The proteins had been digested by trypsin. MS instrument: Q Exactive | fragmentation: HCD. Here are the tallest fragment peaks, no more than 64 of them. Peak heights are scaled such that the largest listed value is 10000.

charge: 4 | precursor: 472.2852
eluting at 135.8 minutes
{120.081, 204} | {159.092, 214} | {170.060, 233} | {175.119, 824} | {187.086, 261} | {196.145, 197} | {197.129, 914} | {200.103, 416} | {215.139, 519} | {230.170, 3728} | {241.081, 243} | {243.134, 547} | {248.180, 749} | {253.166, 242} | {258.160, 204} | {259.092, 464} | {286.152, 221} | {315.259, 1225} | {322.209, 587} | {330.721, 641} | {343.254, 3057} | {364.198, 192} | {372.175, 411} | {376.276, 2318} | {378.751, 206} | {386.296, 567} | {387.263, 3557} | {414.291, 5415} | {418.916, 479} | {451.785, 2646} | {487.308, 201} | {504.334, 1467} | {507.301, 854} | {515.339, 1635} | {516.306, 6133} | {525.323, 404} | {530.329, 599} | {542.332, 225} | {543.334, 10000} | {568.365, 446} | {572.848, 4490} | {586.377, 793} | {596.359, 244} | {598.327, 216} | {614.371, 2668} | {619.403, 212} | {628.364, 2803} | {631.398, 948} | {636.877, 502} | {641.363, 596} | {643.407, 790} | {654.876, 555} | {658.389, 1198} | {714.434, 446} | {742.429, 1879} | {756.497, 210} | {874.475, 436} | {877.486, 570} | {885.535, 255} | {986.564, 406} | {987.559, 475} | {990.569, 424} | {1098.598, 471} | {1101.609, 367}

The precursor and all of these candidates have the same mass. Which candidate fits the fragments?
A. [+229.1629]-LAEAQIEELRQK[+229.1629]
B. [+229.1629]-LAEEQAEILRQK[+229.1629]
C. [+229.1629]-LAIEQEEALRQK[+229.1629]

Choice A, [+229.1629]-LAEAQIEELRQK[+229.1629]. Count the b and y ions that match: 13 for A, 7 for B and 7 for C.

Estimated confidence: 99%
Matched peaks: 200.103 -> int AQ | 215.139 -> int IE-CO | 230.170 -> cleaved tag | 241.081 -> int EE-H2O | 243.134 -> int IE | 259.092 -> int EE | 315.259 -> a1 | 322.209 -> y3-NH3++ | 330.721 -> y3++ | 343.254 -> b1 | 372.175 -> int IEE | 376.276 -> y1 | 378.751 -> y4-NH3++ | 386.296 -> a2 | 387.263 -> y4++ | 414.291 -> b2 | 451.785 -> y5++ | 487.308 -> y2-NH3 | 504.334 -> y2 | 507.301 -> y6-H2O++ | 515.339 -> a3 | 516.306 -> y6++ | 525.323 -> b3-H2O | 543.334 -> b3 | 572.848 -> y7++ | 586.377 -> a4 | 596.359 -> b4-H2O | 614.371 -> b4 | 628.364 -> y8-NH3++ | 636.877 -> y8++ | 643.407 -> y3-NH3 | 714.434 -> a5 | 742.429 -> b5 | 756.497 -> y4-NH3 | 885.535 -> y5-NH3